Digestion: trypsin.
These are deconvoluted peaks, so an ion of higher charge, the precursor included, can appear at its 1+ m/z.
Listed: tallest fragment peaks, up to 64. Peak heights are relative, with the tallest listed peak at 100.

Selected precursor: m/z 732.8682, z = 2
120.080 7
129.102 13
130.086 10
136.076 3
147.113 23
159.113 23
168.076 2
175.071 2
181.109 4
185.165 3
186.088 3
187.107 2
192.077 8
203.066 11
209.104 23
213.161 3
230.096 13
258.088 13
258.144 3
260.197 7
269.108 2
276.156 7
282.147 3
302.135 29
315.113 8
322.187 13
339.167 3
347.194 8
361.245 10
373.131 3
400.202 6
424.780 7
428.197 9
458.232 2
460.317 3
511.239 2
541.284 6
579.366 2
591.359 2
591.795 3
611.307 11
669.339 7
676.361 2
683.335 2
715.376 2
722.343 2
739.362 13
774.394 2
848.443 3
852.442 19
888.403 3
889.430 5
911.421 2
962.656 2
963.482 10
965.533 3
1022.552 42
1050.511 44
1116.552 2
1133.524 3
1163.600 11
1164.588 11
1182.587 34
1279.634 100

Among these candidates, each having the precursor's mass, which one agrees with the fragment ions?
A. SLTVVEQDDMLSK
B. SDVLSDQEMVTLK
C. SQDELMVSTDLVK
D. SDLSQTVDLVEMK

Select B (SDVLSDQEMVTLK).

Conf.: 99%
Peak labels: 129.102 y1-18; 130.086 y1-17; 147.113 y1; 175.071 a2; 203.066 b2; 260.197 y2; 302.135 b3; 361.245 y3; 460.317 y4; 591.359 y5; 963.482 y8; 1050.511 y9; 1163.600 y10